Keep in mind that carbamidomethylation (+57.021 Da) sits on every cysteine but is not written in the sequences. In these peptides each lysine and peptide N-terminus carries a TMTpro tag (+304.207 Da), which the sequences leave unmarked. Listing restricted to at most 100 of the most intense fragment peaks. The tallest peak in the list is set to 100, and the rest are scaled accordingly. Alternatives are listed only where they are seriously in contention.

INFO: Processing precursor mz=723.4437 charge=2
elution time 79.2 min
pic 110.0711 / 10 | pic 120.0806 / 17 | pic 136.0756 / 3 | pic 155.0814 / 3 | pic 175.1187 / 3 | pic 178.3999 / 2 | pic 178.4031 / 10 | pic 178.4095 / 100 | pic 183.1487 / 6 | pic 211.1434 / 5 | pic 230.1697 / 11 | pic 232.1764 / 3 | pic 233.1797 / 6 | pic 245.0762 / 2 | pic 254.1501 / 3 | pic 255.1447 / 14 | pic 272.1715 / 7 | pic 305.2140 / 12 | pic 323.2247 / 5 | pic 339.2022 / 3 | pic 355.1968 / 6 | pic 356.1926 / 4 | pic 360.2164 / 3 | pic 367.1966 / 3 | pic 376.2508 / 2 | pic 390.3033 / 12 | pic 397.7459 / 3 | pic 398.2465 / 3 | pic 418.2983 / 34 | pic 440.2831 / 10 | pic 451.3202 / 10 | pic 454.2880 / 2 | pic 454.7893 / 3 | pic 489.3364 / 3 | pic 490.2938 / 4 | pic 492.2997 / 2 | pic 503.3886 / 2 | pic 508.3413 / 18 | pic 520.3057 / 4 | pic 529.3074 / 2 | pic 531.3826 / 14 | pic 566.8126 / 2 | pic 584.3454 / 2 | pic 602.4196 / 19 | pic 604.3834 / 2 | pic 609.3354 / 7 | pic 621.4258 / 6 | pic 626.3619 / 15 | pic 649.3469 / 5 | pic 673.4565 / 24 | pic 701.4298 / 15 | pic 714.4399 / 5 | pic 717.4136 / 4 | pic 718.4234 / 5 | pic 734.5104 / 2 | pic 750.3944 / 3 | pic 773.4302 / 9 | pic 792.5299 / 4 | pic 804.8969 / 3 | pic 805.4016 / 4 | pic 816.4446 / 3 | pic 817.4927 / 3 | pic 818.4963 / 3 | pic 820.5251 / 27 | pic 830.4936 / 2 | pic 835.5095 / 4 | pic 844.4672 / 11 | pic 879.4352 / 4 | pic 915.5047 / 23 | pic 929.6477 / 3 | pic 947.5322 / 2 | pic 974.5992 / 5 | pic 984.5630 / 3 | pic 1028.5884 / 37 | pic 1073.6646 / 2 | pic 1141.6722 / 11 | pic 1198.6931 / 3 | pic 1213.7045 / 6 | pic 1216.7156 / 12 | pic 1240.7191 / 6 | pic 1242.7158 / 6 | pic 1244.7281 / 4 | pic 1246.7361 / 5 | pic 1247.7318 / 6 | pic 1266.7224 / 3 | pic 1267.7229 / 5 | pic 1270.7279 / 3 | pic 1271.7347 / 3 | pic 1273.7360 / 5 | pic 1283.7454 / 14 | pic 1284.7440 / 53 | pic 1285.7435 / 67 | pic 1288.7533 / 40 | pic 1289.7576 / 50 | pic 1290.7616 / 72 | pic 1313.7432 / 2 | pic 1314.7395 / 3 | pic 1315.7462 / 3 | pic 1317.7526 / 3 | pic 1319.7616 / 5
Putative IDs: {"LLAAFPGVTPR": "99%"}
Elemental formula: C62[13C]7H113N15[15N]2O16 | Calculated monoisotopic mass: 1444.8727 Da | Mass error: +0.1 ppm | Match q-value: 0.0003 | From protein: Nischarin (NISCH, Q9Y2I1) | Residues: 99-109 | Protein's organism: Homo sapiens | Neutral mass: 1444.873 Da | Order taken from the database: none
Identified fragments:
imm(F) 120.0806
y1 175.1187
int PGV 254.1501
y2-NH3 255.1447
y2 272.1715
cleaved tag 305.2140
int PGVT 355.1968
y3-NH3 356.1926
a1 390.3033
b1 418.2983
a2 503.3886
y5 529.3074
b2 531.3826
b3 602.4196
y6-NH3 609.3354
y6 626.3619
b4 673.4565
parent-H2O 2+ 714.4399
y7 773.4302
a5 792.5299
b5 820.5251
y8 844.4672
y9 915.5047
b7 974.5992
y10 1028.5884
b8 1073.6646

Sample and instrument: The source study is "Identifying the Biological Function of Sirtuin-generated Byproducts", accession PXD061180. The sample is from Homo sapiens. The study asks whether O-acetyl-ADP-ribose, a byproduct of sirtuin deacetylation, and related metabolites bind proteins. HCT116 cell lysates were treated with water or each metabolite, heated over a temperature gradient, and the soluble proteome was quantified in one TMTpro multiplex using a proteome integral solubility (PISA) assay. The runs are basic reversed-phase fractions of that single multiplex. Conditions of this sample: strain: HCT116; material: cell lysate; extract: soluble fraction after 48-58 °C heat gradient; multiplexed treatments: water control, O-acetyl-ADP-ribose, ADP-ribose, nicotinamide, NAD, AMP (1 mM each). The digesting enzyme was trypsin. For these measurements the instrument was Orbitrap Fusion Lumos and fragmentation was done by HCD.